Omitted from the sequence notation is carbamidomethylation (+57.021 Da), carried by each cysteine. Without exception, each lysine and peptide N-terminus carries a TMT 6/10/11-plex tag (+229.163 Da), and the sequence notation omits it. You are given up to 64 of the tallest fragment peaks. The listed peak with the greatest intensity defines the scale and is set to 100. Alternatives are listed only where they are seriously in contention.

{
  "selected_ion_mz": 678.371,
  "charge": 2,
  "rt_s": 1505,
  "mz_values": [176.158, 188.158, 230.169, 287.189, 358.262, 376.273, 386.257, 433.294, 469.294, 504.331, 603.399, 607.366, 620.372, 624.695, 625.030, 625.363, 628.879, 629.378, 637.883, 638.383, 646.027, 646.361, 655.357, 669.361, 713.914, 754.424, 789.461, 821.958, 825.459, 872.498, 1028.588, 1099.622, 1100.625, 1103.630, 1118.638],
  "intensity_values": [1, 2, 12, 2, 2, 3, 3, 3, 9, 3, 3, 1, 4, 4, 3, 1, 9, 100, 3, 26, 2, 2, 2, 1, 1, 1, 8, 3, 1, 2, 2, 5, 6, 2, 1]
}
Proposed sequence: GVT[Phospho]GEVAGK (99%)
Modifications: phosphorylation on T3
Calculated monoisotopic mass: 1354.7263 Da
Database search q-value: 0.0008
Organism: Clostridium acetobutylicum
Ion assignments:
tag ion 230.169
b1 287.189
a2 358.262
y1 376.273
b2 386.257
y2 433.294
b3-H3PO4 469.294
y3 504.331
y4 603.399
p-H3PO4^2 629.378
b5-H3PO4 655.357
p-H2O^2 669.361
b6-H3PO4 754.424
y6 789.461
b7-H3PO4 825.459
y7-H3PO4 872.498

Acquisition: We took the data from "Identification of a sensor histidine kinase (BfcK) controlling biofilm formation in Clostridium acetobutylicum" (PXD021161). The sample was obtained from Clostridium acetobutylicum. The sample: medium: P2 fermentation medium. The digest was prepared with trypsin. Fragmentation: HCD; instrument: Q Exactive.